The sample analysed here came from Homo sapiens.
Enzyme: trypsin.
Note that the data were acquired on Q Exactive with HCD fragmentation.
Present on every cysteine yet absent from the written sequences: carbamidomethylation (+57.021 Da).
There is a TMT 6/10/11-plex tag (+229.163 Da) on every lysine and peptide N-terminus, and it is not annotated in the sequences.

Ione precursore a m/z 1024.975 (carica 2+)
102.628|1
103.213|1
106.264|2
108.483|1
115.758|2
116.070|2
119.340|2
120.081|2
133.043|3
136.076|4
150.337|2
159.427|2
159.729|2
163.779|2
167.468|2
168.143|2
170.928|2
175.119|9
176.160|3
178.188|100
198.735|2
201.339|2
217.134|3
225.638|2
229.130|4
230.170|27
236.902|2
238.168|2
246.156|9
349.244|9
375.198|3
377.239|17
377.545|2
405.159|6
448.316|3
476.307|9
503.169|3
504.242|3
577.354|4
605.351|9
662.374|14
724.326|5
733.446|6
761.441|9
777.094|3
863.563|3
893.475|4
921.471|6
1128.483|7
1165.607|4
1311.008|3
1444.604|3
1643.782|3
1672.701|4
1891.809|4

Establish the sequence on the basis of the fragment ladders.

The precursor, m/z 1024.975 with charge state 2+, has neutral mass 2047.935 Da.

With water plus a proton (19.018) as the starting point, the y ladder from the C-terminus reads:
y1 175.119: +156.101 = R
y2 246.156: +71.037 = A
y3 375.198: +129.042 = E
y4 504.242: +129.044 = E
y6 724.326: +220.084 = a gap that fits G + Y (order open)
y? 1128.483: +404.157 = a gap (residues unknown)
y? 1444.604: +316.121 = a gap that fits C(+57.02) + R (order open)
y? 1672.701: +228.097 = a gap that fits D + L/I, or E + V, or M + P, or N + N (order open)
Between the last y ion and the whole peptide (MH+): 376.24 = F with the terminal +229.16

The b series is read from the N-terminus and starts from a proton (1.007):
b1 377.239: +376.232 = F with the terminal +229.16
b2 476.307: +99.068 = V
b3 605.351: +129.044 = E
b4 662.374: +57.023 = G
b5 761.441: +99.067 = V
b6 921.471: +160.030 = C(+57.02)

So far the sequence reads FVEGVC<gap 404.157><gap 220.084>EEAR, with masses in place of the unread parts.

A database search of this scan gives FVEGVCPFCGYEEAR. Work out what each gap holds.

- PFC(+57.02): calculated 404.152, observed 404.157
- GY: calculated 220.085, observed 220.084
Calculated mass 2047.933 Da; observed 2047.935 Da.

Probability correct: 0.99
Annotation: {"y1": 175.12, "y2": 246.16, "y3": 375.20, "y4": 504.24, "y6": 724.33, "y9": 1128.48, "y12": 1444.60, "y14": 1672.70, "b1": 377.24, "b2": 476.31, "b3": 605.35, "b4": 662.37, "b5": 761.44, "b6": 921.47, "y2-NH3": 229.13, "a1": 349.24, "a2": 448.32, "a3": 577.35, "a5": 733.45, "a6": 893.48, "int CPF": 405.16, "imm F": 120.08, "imm C(cam)": 133.04, "imm Y": 136.08, "cleaved tag": 230.17}